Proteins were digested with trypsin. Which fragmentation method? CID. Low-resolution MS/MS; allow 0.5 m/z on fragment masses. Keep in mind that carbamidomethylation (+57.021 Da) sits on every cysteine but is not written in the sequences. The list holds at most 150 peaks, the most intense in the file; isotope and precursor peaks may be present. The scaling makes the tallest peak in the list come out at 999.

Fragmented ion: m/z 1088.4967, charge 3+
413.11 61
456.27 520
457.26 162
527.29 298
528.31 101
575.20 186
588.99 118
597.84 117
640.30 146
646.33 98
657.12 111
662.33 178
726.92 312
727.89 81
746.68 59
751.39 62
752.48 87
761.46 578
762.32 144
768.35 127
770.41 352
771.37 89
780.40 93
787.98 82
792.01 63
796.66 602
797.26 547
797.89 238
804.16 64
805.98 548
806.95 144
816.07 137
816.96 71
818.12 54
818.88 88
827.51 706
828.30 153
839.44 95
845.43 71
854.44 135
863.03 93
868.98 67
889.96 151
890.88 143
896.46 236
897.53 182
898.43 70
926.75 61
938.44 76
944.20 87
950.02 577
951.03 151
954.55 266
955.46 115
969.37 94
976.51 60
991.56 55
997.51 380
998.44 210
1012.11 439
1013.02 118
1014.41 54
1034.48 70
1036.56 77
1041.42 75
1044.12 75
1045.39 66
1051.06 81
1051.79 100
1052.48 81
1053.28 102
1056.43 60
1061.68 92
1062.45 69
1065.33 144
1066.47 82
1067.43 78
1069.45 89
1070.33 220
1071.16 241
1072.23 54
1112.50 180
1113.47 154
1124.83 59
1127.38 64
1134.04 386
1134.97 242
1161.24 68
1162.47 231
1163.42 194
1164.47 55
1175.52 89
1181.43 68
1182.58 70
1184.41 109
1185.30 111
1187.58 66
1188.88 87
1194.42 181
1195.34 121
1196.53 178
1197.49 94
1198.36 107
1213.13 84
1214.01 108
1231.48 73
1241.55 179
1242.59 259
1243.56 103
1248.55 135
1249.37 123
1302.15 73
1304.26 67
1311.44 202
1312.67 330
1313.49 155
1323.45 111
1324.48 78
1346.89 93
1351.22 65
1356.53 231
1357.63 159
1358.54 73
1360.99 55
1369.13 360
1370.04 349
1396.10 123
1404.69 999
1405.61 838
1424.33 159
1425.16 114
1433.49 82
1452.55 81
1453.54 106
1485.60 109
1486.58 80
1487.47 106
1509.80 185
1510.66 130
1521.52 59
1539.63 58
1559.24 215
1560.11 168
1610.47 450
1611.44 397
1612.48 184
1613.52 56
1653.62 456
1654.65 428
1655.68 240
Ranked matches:
1) (+42.01)-ASTDPEHREEEESAPAEDEDTGAQIAPIVK	confident
Chemical formula: C135H211N37O57
Calculated mass: 3262.4750 Da
Bonds covered: 22 of 29
Measured neutral mass: 3262.468 Da
Order not fixed by the main ion series: A1-D4, P5-H7, R8-E9, P15-A16
What each peak is: y4 (456.27), y4 isotope (457.26), y5 (527.29), y5 isotope (528.31), b10++ (597.84), y6 (640.30), b11++ (662.33), b12++ (726.92), y7-NH3 (751.39), y7 (768.35), b13++ (770.41), b14++ (805.98), y16++ (827.51), y8 (839.44), y17++ (863.03), b16++ (889.96), y9 (896.46), y26+++ (950.02), b17++ (954.55), y10 (997.51), y10 isotope (998.44), b18++ (1012.11), b9 (1065.33), b9 isotope (1066.47), y11 (1112.50), y11 isotope (1113.47), b20-H2O++ (1124.83), b20++ (1134.04), b21-H2O++ (1175.52), b21++ (1184.41), b10 (1194.42), b10 isotope (1195.34), b22++ (1213.13), y12 (1241.55), y23++ (1242.59), b23++ (1248.55), y24-H2O++ (1302.15), b24++ (1312.67), b11 (1323.45), b11 isotope (1324.48), y13 (1356.53), y13 isotope (1357.63), b25++ (1369.13), b26++ (1404.69), y26++ (1424.33), b12 (1452.55), b27++ (1453.54), y14 (1485.60), y14 isotope (1486.58), b28++ (1509.80), b13-H2O (1521.52), b29++ (1559.24), b14 (1610.47), b14 isotope (1611.44), y16 (1653.62), y16 isotope (1654.65)